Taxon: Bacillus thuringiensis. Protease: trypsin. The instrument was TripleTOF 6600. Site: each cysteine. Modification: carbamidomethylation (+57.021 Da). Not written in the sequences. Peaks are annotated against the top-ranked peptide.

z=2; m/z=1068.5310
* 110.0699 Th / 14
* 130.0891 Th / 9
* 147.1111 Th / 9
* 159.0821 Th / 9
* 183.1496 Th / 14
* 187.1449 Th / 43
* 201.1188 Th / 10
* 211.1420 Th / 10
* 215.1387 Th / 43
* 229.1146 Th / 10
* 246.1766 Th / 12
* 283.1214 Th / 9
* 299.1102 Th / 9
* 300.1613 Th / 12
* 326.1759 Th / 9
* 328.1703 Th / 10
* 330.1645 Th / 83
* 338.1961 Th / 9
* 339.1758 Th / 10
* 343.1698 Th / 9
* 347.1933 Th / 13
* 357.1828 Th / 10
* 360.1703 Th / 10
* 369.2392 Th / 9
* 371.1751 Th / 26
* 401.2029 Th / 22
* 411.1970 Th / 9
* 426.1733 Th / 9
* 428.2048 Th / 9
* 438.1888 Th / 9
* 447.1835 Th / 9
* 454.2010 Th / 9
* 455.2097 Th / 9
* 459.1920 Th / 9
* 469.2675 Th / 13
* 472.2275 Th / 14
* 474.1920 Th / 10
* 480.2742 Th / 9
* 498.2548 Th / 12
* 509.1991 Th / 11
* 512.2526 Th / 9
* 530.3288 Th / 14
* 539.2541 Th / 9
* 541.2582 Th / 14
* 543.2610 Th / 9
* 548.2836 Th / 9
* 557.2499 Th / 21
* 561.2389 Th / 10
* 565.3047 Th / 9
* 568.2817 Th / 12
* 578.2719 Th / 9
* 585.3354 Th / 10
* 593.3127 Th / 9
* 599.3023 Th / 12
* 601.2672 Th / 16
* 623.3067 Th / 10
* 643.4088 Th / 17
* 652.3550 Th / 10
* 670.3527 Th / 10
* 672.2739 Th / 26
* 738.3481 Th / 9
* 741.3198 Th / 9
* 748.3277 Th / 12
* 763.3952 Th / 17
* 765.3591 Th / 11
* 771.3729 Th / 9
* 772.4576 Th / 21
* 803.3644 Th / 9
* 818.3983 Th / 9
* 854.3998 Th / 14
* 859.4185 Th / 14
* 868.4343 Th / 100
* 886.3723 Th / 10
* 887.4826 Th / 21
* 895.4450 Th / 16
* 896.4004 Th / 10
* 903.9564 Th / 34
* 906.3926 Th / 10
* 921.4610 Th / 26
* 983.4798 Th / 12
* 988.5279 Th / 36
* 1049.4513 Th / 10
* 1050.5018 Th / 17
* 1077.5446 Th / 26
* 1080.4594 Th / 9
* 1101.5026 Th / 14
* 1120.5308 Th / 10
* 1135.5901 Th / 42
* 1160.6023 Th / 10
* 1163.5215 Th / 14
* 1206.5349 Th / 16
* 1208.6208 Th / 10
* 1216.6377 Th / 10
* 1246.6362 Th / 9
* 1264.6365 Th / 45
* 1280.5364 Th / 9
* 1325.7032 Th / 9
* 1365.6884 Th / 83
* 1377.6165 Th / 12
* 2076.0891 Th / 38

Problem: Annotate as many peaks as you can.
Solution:
  147.1111 y1
  246.1766 y2
  530.3288 y5
  643.4088 y6
  772.4576 y7
  887.4826 y8
  988.5279 y9
  1135.5901 y10
  1264.6365 y11
  1365.6884 y12
  868.4343 y15^2+
  903.9564 y16^2+
  215.1387 b2
  330.1645 b3
  401.2029 b4
  498.2548 b5
  771.3729 b7
  1246.6362 y11-H2O
  859.4185 y15-H2O^2+
  895.4450 y16-NH3^2+
  854.3998 b8-H2O
  187.1449 a2
  183.1496 int(PI-CO)
  211.1420 int(PI)
  371.1751 int(PIC)
  601.2672 int(PICTE)
  748.3277 int(PICTEF)

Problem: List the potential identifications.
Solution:
- TIDAPICTEFTDELGNIVK, high, 99%

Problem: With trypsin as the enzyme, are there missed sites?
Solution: Missed sites: 0.

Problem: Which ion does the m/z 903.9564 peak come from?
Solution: Ion: y16^2+. m/z: 903.9564. Corresponds to the last 16 residues (APICTEFTDELGNIVK), charge 2+.